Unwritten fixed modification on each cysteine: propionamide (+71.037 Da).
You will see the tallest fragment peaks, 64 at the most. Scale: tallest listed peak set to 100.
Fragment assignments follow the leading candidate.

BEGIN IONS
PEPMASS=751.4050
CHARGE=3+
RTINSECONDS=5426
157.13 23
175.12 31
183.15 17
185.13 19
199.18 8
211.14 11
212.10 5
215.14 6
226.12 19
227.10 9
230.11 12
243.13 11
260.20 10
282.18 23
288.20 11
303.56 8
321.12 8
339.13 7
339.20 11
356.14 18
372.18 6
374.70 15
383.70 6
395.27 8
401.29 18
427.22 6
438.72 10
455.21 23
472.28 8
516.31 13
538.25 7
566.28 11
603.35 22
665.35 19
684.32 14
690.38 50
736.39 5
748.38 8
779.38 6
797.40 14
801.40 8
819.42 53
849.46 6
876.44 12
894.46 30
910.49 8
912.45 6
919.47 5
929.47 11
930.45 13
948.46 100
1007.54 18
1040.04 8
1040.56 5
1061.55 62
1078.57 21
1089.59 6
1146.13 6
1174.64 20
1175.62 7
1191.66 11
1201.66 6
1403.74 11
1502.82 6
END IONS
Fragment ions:
| m/z | ion |
|---|---|
| 175.12 | y1 +R |
| 288.20 | y2 +I |
| 401.29 | y3 +L |
| 516.31 | y4 +D |
| 603.35 | y5 +S |
| 690.38 | y6 +S |
| 819.42 | y7 +E |
| 948.46 | y8 +E |
| 1061.55 | y9 +L |
| 1174.64 | y10 +I |
| 1403.74 | y12 +TQ |
| 1502.82 | y13 +V |
| 929.47 | y16²⁺ +PEE |
| 185.13 | b2 +AL |
| 282.18 | b3 +P |
| 395.27 | b4 +L |
| 1078.57 | b10 |
| 1191.66 | b11 +I |
| 801.40 | y7-H2O |
| 930.45 | y8-H2O |
| 157.13 | a2 |
| 183.15 | internal LP-CO |
| 211.14 | internal LP |
| 212.10 | internal TQ-H2O |
| 215.14 | internal LE-CO |
| 227.10 | internal PE |
| 230.11 | internal TQ |
| 243.13 | internal LE |
| 356.14 | internal PEE |
| 372.18 | internal LEE |
| 455.21 | internal PEEV |
| 566.28 | internal PLPEE |
| 665.35 | internal PLPEEV |
| 684.32 | internal PEEVTQ |
Rank 1: ALPLPEEVTQILEESSDLIR (very high, 99%)
Modified residues: none
Calculated monoisotopic mass: 2251.1947 Da
Precursor error: -0.7 ppm
Explained intensity: 71%
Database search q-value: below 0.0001
Measured neutral mass: 2251.193 Da
Residues the ladder does not order: A1-L2, P5-E7, T9-Q10

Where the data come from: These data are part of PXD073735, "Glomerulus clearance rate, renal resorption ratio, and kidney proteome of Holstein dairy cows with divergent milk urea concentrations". The origin of the sample is Bos taurus. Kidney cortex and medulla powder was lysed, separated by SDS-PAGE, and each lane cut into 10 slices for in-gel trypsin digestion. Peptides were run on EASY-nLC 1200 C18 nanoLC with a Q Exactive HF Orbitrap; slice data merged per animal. The sample: strain: German Holstein; material: kidney cortex and medulla; medium: total mixed ration, 15% crude protein. Enzymatic digestion was performed using trypsin. Instrument = Q Exactive HF.